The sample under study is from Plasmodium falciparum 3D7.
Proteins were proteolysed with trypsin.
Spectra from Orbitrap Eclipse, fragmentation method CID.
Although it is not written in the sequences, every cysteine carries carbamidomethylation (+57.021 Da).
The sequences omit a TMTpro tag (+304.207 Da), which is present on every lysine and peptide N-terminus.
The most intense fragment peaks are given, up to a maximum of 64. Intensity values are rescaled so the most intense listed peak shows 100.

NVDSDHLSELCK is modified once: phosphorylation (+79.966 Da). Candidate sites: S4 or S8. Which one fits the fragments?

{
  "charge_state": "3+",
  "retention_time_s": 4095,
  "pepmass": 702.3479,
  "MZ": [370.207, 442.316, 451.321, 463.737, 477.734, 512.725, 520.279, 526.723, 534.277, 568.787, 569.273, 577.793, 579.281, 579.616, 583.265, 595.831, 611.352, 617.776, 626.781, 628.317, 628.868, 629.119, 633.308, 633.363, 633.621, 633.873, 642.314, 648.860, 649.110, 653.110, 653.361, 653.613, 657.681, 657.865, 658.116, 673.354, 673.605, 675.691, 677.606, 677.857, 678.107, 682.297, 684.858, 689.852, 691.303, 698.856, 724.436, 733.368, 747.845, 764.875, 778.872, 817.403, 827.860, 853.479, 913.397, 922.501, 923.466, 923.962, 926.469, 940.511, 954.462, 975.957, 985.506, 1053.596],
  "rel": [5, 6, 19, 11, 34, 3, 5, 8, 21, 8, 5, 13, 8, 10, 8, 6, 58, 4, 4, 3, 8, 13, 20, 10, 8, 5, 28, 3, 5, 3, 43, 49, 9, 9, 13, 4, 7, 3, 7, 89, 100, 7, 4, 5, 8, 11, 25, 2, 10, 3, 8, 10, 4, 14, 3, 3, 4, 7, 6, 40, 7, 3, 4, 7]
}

It is on S4, making the peptide NVDS(ph)DHLSELCK. Localization to S4 is in line with b6^2 at 526.723, b7^2 at 583.265 and y5 at 940.511; localization to S8 is not.

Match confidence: secure
Peak annotations: y1 451.321 | y2 611.352 | y3 724.436 | y4 853.479 | y5 940.511 | y6 1053.596 | y7^2 595.831 | b6^2 526.723 | b7^2 583.265 | b8^2 626.781 | b9^2 691.303 | b10^2 747.845 | b11^2 827.860 | y5-H2O 922.501 | b5-H3PO4 817.403 | b6-H3PO4 954.462 | b6-H3PO4^2 477.734 | b7-H3PO4^2 534.277 | b8-H3PO4^2 577.793 | b8-H2O^2 617.776 | b9-H3PO4^2 642.314 | b9-H2O^2 682.297 | b10-H3PO4^2 698.856 | b11-H3PO4^2 778.872